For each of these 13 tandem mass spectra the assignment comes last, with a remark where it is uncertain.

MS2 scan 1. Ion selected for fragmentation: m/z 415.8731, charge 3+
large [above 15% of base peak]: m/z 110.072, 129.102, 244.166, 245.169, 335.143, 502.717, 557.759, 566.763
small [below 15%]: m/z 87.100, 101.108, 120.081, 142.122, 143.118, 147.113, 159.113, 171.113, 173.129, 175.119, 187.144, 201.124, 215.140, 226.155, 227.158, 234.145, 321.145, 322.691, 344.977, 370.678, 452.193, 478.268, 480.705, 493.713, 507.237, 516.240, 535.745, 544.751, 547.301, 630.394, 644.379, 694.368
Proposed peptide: ITVTSEVPFSK plus a calcium ion in place of two protons (+37.947 Da), site not determined
Conf.: 0.90
Protein: Large ribosomal subunit protein eL22 (RPL22, P35268); Residues: 70-80
Explained peaks:
- y1, 147.11
- y2, 234.15
- y4, 478.27
- y9^2+, 516.24
- y10^2+, 566.76
- b2, 215.14
- y1-18, 129.10
- y9-18^2+, 507.24
- y10-18^2+, 557.76
- a2, 187.14
- imm K, 101.11
- imm F, 120.08

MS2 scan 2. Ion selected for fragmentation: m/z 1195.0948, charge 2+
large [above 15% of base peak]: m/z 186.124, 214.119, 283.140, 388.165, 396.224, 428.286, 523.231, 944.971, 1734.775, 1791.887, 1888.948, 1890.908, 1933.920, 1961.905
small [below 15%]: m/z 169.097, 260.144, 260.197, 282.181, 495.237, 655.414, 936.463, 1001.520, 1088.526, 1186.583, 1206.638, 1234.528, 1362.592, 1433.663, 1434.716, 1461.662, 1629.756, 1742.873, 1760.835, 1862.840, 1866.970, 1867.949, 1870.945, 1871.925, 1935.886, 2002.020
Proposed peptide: NVC[+71.0371]LPPEMEVALTEDQVPALK + a sodium ion in place of a proton (+21.982 Da) (site open)
Conf.: 0.40
Explained peaks:
- y2, 260.20
- y4, 428.29
- y6, 655.41
- y11, 1206.64
- y16, 1791.89
- y17, 1888.95
- y17^2+, 944.97
- y18, 2002.02
- y18^2+, 1001.52
- y19^2+, 1088.53
- b2, 214.12
- b3, 388.17
- b15, 1734.78
- b16, 1862.84
- b17, 1961.91
- y17-18, 1870.95
- y17-17, 1871.93
- y17-17^2+, 936.46
- a2, 186.12
- prec-17^2+, 1186.58
- internal PA, 169.10
- internal PAL, 282.18
- internal QVPA, 396.22

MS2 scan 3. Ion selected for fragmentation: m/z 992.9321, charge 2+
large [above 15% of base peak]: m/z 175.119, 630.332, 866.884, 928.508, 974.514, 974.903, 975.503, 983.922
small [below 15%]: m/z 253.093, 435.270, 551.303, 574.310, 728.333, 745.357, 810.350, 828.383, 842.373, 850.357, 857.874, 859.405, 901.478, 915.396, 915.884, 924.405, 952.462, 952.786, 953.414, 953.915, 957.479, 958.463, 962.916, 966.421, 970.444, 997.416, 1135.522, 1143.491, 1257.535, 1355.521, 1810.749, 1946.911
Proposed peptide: HDIAFVEFENDGQAGAAR with a potassium ion in place of a proton (+37.956 Da) (unlocalised)
Conf.: 0.90
Protein: U2 small nuclear ribonucleoprotein B'' (SNRPB2, P08579); Residues: 187-204
Explained peaks:
- y1, 175.12
- y7, 630.33
- y8, 745.36
- y9, 859.41
- y11, 1135.52
- y15^2+, 810.35
- y16^2+, 866.88
- y17^2+, 924.41
- b2, 253.09
- b7, 850.36
- b8, 997.42
- b11, 1355.52
- b17, 1810.75
- y8-17, 728.33
- y9-17, 842.37
- y10-18, 970.44
- y16-18^2+, 857.87
- y17-18^2+, 915.40
- y17-17^2+, 915.88
- prec-18^2+, 983.92

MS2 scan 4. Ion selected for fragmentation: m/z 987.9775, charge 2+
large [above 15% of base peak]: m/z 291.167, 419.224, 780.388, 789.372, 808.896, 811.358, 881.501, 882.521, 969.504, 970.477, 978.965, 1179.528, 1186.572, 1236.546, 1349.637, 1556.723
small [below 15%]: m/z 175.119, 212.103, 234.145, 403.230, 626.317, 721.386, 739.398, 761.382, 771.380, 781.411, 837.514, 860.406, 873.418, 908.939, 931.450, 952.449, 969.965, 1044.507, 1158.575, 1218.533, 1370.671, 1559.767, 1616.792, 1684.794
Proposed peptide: ASAEGPLLGPEAAPSGEGAGSK with a sodium ion in place of a proton (+21.982 Da) (unlocalised)
Conf.: 0.90
Protein: Protein cholesin (CHLSN, Q9BRJ6); Residues: 22-43
Explained peaks:
- y2, 234.15
- y3, 291.17
- y5, 419.22
- y9, 789.37
- y10, 860.41
- y11, 931.45
- y13, 1179.53
- y14, 1236.55
- y15, 1349.64
- y17, 1559.77
- y17^2+, 780.39
- y18, 1616.79
- y18^2+, 808.90
- y19^2+, 873.42
- y20^2+, 908.94
- y21^2+, 952.45
- b7, 626.32
- b8, 739.40
- b11, 1044.51
- b13, 1186.57
- b15, 1370.67
- b17, 1556.72
- b19, 1684.79
- y14-18, 1218.53
- y17-18^2+, 771.38
- b3-18, 212.10
- b8-18, 721.39
- a13, 1158.58
- prec-18^2+, 978.97

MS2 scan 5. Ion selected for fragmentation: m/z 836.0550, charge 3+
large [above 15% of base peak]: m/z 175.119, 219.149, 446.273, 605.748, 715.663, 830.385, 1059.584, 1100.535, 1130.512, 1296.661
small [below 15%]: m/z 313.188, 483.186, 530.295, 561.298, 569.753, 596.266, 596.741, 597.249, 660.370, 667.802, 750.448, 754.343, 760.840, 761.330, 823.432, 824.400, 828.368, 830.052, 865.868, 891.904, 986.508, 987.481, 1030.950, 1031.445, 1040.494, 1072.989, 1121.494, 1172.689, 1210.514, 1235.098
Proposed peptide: FVDGLMIHSGDPVNYYVDTAVR + a potassium ion in place of a proton (+37.956 Da) (site open)
Conf.: 0.90
Protein: Small ribosomal subunit protein uS3 (RPS3, P23396); Residues: 152-173
Explained peaks:
- y1, 175.12
- y4, 446.27
- y5, 561.30
- y6, 660.37
- y7, 823.43
- y8, 986.51
- y9, 1100.54
- y11, 1296.66
- y15^2+, 865.87
- y19^2+, 1072.99
- y19^3+, 715.66
- y20^2+, 1130.51
- b11, 1210.51
- b11^2+, 605.75
- b14^2+, 760.84
- b18^2+, 1030.95
- y20-18^2+, 1121.49
- b11-18^2+, 596.74
- a2, 219.15
- prec-18^3+, 830.05
- prec-17^3+, 830.39
- b18^2+ iso1, 1031.45

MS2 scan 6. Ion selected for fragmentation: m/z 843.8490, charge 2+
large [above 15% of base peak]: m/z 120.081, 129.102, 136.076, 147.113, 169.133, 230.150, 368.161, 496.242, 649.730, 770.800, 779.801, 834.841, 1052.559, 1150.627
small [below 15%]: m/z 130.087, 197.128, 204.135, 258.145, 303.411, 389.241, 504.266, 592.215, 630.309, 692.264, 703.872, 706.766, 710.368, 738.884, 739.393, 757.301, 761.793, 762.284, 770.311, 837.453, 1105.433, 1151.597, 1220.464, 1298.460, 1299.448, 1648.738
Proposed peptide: FGYVDFESAEDLEK with a calcium ion in place of two protons (+37.947 Da) (unlocalised)
Conf.: 0.90
Protein: Nucleolin (NCL, P19338); Residues: 349-362
Explained peaks:
- y1, 147.11
- y3, 389.24
- y4, 504.27
- y9, 1105.43
- y10, 1220.46
- y13^2+, 770.31
- b3, 368.16
- b11, 1298.46
- y1-18, 129.10
- y1-17, 130.09
- y2-18, 258.15
- y13-17^2+, 761.79
- prec-18^2+, 834.84
- imm F, 120.08
- imm Y, 136.08

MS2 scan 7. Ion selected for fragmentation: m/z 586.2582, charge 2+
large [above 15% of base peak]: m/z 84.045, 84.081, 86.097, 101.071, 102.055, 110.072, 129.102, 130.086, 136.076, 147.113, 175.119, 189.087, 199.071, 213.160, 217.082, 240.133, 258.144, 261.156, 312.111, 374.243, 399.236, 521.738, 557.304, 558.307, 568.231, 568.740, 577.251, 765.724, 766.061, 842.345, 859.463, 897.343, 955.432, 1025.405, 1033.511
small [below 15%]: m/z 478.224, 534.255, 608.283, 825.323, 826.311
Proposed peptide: ESLSEEEAQK with a sodium ion in place of a proton (+21.982 Da) (unlocalised)
Conf.: 0.90
Protein: Serrate RNA effector molecule homolog (SRRT, Q9BXP5); Residues: 678-687
Explained peaks:
- y1, 147.11
- y7, 842.35
- y8, 955.43
- y8^2+, 478.22
- y9^2+, 521.74
- b2, 217.08
- b7, 826.31
- b8, 897.34
- b9, 1025.41
- y1-18, 129.10
- y1-17, 130.09
- y2-17, 258.14
- y7-17, 825.32
- b2-18, 199.07
- a1, 102.06
- a2, 189.09
- prec-18^2+, 577.25
- imm E-18, 84.05
- imm K-17, 84.08
- imm L/I, 86.10
- imm Q, 101.07

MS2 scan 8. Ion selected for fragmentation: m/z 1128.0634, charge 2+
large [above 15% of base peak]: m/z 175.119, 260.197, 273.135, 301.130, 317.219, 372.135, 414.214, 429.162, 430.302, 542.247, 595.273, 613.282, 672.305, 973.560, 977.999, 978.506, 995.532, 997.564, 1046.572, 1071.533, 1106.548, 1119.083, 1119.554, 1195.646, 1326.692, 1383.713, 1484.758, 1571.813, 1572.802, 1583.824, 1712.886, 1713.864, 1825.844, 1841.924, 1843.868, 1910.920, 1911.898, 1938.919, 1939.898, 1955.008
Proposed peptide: no peptide assigned

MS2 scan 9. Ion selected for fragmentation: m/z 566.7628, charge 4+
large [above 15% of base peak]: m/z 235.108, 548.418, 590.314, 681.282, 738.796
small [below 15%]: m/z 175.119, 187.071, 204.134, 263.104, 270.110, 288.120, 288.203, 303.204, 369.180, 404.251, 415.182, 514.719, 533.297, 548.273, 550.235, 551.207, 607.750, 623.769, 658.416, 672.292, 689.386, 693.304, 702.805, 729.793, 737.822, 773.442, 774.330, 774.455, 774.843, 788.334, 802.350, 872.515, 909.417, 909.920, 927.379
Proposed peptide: DFIATLEAEAFDDVVGETVGK with a calcium ion in place of two protons (+37.947 Da); the site is not settled
Conf.: 0.90
Protein: Microtubule-associated protein 4 (MAP4, P27816); Residues: 24-44
Explained peaks:
- y2, 204.13
- y3, 303.20
- y4, 404.25
- y5, 533.30
- y6, 590.31
- y7, 689.39
- y14^2+, 737.82
- y15^2+, 802.35
- y17^2+, 909.42
- b2, 263.10
- b5, 548.27
- y13-18^2+, 693.30
- a2, 235.11
- internal GET-18, 270.11
- internal GET, 288.12
- y17^2+ iso1, 909.92

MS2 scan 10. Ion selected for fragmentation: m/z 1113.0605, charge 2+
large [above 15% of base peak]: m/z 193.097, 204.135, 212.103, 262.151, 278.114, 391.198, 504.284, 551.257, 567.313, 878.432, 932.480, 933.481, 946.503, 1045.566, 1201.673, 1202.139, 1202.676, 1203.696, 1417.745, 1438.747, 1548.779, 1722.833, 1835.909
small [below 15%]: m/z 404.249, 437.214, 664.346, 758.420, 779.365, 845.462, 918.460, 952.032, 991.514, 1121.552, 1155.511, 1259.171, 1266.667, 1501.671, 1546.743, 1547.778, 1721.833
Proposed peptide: [+57.0215]-YGIIC[+71.0371]MEDLIHEIYTVGK
Conf.: 0.35
Explained peaks:
- y2, 204.14
- y4, 404.25
- y5, 567.31
- y8, 946.50
- y13, 1547.78
- y14, 1721.83
- b2, 278.11
- b3, 391.20
- b4, 504.28
- a1, 193.10
- y13 iso1, 1548.78

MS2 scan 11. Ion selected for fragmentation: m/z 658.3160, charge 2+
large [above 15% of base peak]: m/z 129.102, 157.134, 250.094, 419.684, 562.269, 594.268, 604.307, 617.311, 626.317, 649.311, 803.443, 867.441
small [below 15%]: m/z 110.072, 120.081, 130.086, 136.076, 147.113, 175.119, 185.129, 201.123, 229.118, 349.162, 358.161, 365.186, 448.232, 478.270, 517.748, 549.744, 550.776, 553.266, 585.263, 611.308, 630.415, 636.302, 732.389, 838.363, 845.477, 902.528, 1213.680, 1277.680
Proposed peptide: AITGASLADIM[+15.9949]AK and a calcium ion in place of two protons (+37.947 Da), position not fixed by the fragments
Conf.: 0.40
Explained peaks:
- y1, 147.11
- y3, 365.19
- y4, 478.27
- b2, 185.13
- b9, 838.36
- y1-18, 129.10
- y1-17, 130.09
- y2-17, 201.12
- a2, 157.13
- prec-64^2+, 626.32
- prec-18^2+, 649.31

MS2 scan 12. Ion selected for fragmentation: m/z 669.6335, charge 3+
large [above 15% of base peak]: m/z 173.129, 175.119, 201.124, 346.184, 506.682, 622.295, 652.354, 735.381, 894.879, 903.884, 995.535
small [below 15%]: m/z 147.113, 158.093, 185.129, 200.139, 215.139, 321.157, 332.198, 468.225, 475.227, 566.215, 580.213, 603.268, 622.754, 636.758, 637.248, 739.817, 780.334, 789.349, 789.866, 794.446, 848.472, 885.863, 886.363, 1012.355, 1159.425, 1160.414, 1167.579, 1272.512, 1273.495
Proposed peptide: SLGGDVASDGDFLIFEGNR with a calcium ion in place of two protons (+37.947 Da) (unlocalised)
Conf.: 0.90
Protein: Transcription elongation factor SPT5 (SUPT5H, O00267); Residues: 347-365
Explained peaks:
- y1, 175.12
- y3, 346.18
- y4, 475.23
- y5, 622.30
- y6, 735.38
- y7, 848.47
- y8, 995.54
- y10, 1167.58
- y13^2+, 739.82
- y14^2+, 789.35
- y17^2+, 903.88
- b2, 201.12
- b11, 1012.36
- b12, 1159.43
- b13, 1272.51
- y1-17, 158.09
- y17-18^2+, 894.88
- a2, 173.13

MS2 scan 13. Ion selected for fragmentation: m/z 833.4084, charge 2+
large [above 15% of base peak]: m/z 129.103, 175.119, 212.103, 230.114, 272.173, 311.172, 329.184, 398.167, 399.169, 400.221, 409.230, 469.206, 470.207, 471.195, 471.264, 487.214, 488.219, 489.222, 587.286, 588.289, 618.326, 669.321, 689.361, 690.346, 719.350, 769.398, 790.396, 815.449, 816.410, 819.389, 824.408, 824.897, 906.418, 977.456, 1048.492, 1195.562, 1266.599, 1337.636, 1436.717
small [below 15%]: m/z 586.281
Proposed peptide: [+57.0215]-ATVAAFAASEGHSHPR
Conf.: 0.70
Explained peaks:
- y1, 175.12
- y2, 272.17
- y3, 409.23
- y6, 690.35
- y7, 819.39
- y8, 906.42
- y9, 977.46
- y10, 1048.49
- y11, 1195.56
- y12, 1266.60
- y13, 1337.64
- y13^2+, 669.32
- y14, 1436.72
- b2, 230.11
- b3, 329.18
- b4, 400.22
- b5, 471.26
- b6, 618.33
- b7, 689.36
- b2-18, 212.10
- b3-18, 311.17
- prec-18^2+, 824.41
- prec-17^2+, 824.90

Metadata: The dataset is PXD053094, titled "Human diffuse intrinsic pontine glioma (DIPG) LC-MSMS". This one is from Homo sapiens. Sample details: material: anti-Flag immunoprecipitate from whole-cell lysate; extract: Flag affinity pull-down, SDS-PAGE gel bands. Digestion protease: trypsin. Instrument = Q Exactive HF; fragmentation = HCD.